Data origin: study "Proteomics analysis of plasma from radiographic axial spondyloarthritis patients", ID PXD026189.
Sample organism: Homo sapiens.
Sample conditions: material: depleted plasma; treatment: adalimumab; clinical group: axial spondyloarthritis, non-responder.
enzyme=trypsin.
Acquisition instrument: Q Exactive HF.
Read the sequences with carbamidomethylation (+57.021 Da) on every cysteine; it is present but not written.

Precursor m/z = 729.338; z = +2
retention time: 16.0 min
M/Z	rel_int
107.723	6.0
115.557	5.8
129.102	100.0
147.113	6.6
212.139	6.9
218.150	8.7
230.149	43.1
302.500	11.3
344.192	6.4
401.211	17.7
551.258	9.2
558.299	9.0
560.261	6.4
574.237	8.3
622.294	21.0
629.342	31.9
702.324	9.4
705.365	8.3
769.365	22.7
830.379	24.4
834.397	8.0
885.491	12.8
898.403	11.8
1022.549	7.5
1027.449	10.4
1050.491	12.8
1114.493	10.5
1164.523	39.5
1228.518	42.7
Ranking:
1) TKNSEEFAAAM[Oxidation]SR | 0.99
Mods: oxidation on M11 | Monoisotopic mass: 1456.6616 Da | Backbone bonds with an ion: 7 of 12 | Measured neutral mass: 1456.661 Da
What each peak is: 551.258 is y5, 622.294 is y6, 769.365 is y7, 898.403 is y8, 1027.449 is y9, 1114.493 is y10, 1228.518 is y11, 230.149 is b2, 344.192 is b3, 560.261 is b5, 558.299 is y6-CH4SO, 705.365 is y7-CH4SO, 1164.523 is y11-CH4SO, 212.139 is b2-H2O
Likely co-fragmented peptide: GTDYHKQPWQAK (2+), giving 147.113 is y1, 218.150 is y2, 629.342 is y5, 830.379 is b7, 885.491 is y7, 1022.549 is y8